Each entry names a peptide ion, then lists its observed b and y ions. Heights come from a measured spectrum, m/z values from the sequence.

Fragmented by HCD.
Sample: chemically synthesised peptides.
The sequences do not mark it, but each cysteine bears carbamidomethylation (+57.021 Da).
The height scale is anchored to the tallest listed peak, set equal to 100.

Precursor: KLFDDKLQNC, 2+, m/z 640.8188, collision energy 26
179.048 27 y1+
242.186 17 b2+
293.091 34 y2+
421.150 17 y3+
504.282 20 b4+
551.798 24 b9++
619.309 26 b5+
662.329 16 y5+
747.404 9 b6+
777.356 33 y6+
860.488 19 b7+
892.383 30 y7+
988.546 40 b8+
1039.451 100 y8+
1102.589 12 b9+
1152.535 55 y9+

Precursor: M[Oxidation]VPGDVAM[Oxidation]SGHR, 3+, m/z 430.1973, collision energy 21
247.111 11 b2+
456.231 6 y4+
473.214 2 y9++
521.740 100 y10++
571.275 2 y11++
603.267 2 y5+
674.304 3 y6+

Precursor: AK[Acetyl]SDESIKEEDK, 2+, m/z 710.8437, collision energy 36
147.113 22 y1+
242.150 98 b2+
262.140 33 y2+
329.182 22 b3+
387.187 8 b7++
391.182 12 y3+
444.209 4 b4+
520.225 41 y4+
546.756 3 y9++
590.272 4 y10++
648.320 66 y5+
675.325 21 y11++
761.404 16 y6+
848.436 30 y7+
977.479 27 y8+
1030.505 2 b9+
1092.505 31 y9+
1179.538 100 y10+

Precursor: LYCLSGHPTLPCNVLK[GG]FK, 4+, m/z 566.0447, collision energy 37
147.113 25 y1+
250.162 10 y5+++
277.155 26 b2+
294.181 40 y2+
437.185 24 b3+
515.245 12 b9++
536.319 65 y3+
550.269 4 b4+
560.303 6 y8++
571.787 8 b10++
620.313 7 b11++
649.403 100 y4+
748.472 15 y5+
831.382 12 b7+
862.515 13 y6+
1022.545 5 y7+
1029.482 13 b9+
1119.598 8 y8+
1142.566 22 b10+

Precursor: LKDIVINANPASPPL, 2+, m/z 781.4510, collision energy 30
229.155 30 y2+
242.186 1 b2+
326.207 100 y3+
357.213 2 b3+
413.239 6 y4+
470.297 2 b4+
569.366 3 b5+
581.329 4 y6+
682.450 4 b6+
796.493 2 b7+
867.530 3 b8+
981.573 7 b9+
1149.663 3 b11+
1236.695 10 b12+

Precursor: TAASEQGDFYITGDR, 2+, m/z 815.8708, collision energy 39
173.092 100 b2+
175.119 79 y1+
244.129 23 b3+
290.146 5 y2+
331.161 6 b4+
347.167 24 y3+
448.215 48 y4+
561.299 36 y5+
724.362 31 y6+
871.431 75 y7+
986.458 15 y8+
1043.479 61 y9+
1171.538 25 y10+
1300.580 12 y11+
1387.612 19 y12+
1458.650 7 y13+

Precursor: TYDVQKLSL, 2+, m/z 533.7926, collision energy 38
132.102 46 y1+
219.134 54 y2+
265.118 62 b2+
380.145 100 b3+
460.313 77 y4+
479.214 8 b4+
588.372 23 y5+
687.440 8 y6+
802.467 23 y7+

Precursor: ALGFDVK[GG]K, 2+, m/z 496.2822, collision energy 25
147.113 4 y1+
185.128 32 b2+
242.150 7 b3+
375.711 2 y5++
389.251 4 y2+
404.222 12 y6++
460.764 15 y7++
488.319 4 y3+
603.346 17 y4+
750.414 12 y5+
807.436 100 y6+
845.452 3 b7+
920.520 1 y7+

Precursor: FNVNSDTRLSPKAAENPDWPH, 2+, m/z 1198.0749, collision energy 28
156.077 44 y1+
253.130 100 y2+
262.119 11 b2+
439.209 50 y3+
651.289 39 y5+
677.289 6 b6+
765.331 17 y6+
859.934 39 y15++
872.934 6 b16++
934.438 6 b8+
965.411 6 y8+
978.974 28 b18++
1036.448 6 y9+
1047.522 6 b9+
1072.014 56 b19++
1120.540 22 b20++
1134.554 33 b10+
1261.596 6 y11+
1359.702 11 b12+
1430.739 6 b13+
1630.818 11 b15+
1744.861 17 b16+
1956.941 17 b18+

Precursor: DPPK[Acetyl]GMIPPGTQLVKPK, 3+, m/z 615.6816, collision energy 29
147.113 3 y1+
213.087 13 b2+
244.166 19 y2+
310.140 2 b3+
356.739 2 y6++
372.261 9 y3+
471.329 10 y4+
480.245 7 b4+
484.300 11 y9++
532.827 100 y10++
537.267 6 b5+
584.413 8 y5+
668.307 27 b6+
683.400 3 y13++
712.472 7 y6+
768.453 2 y14++
781.391 68 b7+
813.519 4 y7+
816.979 15 y15++
870.541 10 y8+
967.594 35 y9+
1064.646 28 y10+

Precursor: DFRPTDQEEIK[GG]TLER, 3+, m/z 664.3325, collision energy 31
175.119 24 y1+
263.103 5 b2+
304.162 18 y2+
366.669 3 b6++
380.719 22 y5++
417.246 26 y3+
419.204 31 b3+
430.698 10 b7++
437.261 30 y6++
495.220 20 b8++
501.783 4 y7++
518.293 100 y4+
559.741 13 b9++
566.304 3 y8++
616.283 2 b10++
617.304 17 b5+
630.333 3 y9++
732.331 51 b6+
737.352 6 b11++
738.370 1 y11++
760.431 96 y5+
786.897 7 y12++
844.418 1 b13++
860.390 33 b7+
864.947 4 y13++
873.515 42 y6+
908.939 1 b14++
989.432 34 b8+
1002.558 25 y7+
1118.475 42 b9+
1131.600 8 y8+
1231.559 15 b10+

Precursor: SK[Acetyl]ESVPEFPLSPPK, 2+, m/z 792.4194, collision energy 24
258.145 18 b2+
341.218 14 y3+
387.187 20 b3+
428.250 2 y4+
474.219 7 b4+
506.279 1 y9++
573.288 8 b5+
638.387 6 y6+
785.456 4 y7+
914.498 1 y8+
946.452 1 b8+
1011.551 100 y9+
1110.619 5 y10+
1197.651 12 y11+
1243.620 2 b11+
1326.694 12 y12+

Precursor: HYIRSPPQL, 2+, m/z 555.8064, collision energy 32
132.102 4 y1+
260.160 2 y2+
285.661 2 b4++
301.130 65 b2+
329.177 4 b5++
357.213 14 y3+
377.703 31 b6++
414.214 6 b3+
426.230 31 b7++
454.266 25 y4+
490.259 61 b8++
541.298 5 y5+
570.315 11 b4+
657.347 12 b5+
697.399 22 y6+
754.399 4 b6+
810.483 94 y7+
973.547 100 y8+
979.511 10 b8+